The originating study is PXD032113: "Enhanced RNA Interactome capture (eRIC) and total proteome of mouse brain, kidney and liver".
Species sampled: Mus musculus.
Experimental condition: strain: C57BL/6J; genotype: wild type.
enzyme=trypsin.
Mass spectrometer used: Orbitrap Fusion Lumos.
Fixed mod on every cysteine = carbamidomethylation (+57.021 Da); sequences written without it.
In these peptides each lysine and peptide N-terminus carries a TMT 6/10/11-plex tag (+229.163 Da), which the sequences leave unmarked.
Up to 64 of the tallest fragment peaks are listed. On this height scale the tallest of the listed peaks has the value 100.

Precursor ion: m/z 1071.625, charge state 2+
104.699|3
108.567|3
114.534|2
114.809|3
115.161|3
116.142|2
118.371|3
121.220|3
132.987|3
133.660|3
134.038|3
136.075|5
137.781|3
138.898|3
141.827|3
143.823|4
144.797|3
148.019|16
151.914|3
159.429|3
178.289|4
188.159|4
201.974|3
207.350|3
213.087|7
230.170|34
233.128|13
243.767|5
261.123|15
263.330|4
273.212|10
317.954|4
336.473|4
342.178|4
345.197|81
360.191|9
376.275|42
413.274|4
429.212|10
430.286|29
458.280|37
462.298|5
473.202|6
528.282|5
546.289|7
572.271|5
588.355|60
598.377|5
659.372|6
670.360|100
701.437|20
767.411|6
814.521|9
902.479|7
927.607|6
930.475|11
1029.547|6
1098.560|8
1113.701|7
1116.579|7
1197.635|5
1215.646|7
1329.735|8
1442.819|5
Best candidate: DLPDPYVSVLLLPDK 0.99
Modifications: only the fixed ones; Monoisotopic mass: 2141.2390 Da; Intensity explained: 79%; Protein: Extended synaptotagmin-1 (Esyt1, Q3U7R1); Organism: Mus musculus
Annotated peaks: 136.075 is imm Y, 213.087 is int PD, 230.170 is tag ion, 233.128 is int PY-CO, 261.123 is int PY, 345.197 is b1, 360.191 is int PYV, 376.275 is y1, 413.274 is int SVLL, 430.286 is a2, 458.280 is b2, 473.202 is int PDPY, 546.289 is int PYVSV, 572.271 is int PDPYV, 588.355 is y3, 598.377 is y9-NH3²⁺, 659.372 is int PYVSVL, 670.360 is b4, 701.437 is y4, 767.411 is b5, 814.521 is y5, 902.479 is a6, 927.607 is y6, 930.475 is b6, 1029.547 is b7, 1098.560 is b8-H2O, 1113.701 is y8, 1116.579 is b8, 1197.635 is b9-H2O, 1215.646 is b9